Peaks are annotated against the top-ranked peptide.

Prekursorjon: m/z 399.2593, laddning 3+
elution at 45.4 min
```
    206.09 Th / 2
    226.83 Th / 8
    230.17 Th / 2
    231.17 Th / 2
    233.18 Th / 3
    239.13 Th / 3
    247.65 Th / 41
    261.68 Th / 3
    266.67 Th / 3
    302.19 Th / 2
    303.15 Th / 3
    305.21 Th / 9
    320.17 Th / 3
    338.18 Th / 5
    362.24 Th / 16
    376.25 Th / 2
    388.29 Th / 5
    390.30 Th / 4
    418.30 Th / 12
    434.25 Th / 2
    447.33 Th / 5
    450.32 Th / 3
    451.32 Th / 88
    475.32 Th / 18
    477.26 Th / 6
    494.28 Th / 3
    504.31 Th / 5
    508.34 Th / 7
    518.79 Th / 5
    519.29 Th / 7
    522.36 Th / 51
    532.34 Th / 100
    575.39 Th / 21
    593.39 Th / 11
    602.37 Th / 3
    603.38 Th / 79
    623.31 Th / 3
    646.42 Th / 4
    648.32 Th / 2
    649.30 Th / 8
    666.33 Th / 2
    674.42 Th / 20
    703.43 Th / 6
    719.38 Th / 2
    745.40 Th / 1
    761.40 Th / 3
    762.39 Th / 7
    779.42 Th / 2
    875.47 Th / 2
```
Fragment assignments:
451.32	y1
522.36	y2
261.68	y2++
593.39	y3
362.24	b1
475.32	b2
532.34	b3
603.38	b4
674.42	b5
575.39	y3-H2O
646.42	y4-H2O
447.33	a2
305.21	cleaved tag
Candidate sequences:
1) [TMTpro]-GLGAAAK[TMTpro] [99%]
Modifications: a TMTpro tag on the N-terminus and a TMTpro tag on K7 | Mass error: -1.7 ppm | Share of listed intensity explained: 71% | Cleavages seen: 6 of 6 | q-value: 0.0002 | Source protein: Elongation factor Ts (tsf, P61331) | Neutral mass: 1194.756 Da

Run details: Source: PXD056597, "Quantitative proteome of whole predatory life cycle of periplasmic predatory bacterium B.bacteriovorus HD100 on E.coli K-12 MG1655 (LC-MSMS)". Sample: Bdellovibrio bacteriovorus HD100. Recorded for this sample: strain: HD100 and K-12 MG1655; material: cell pellet; genotype: wild type; medium: Ca/HEPES buffer. Digestion was done with trypsin. The mass spectrometer was Orbitrap Fusion Lumos.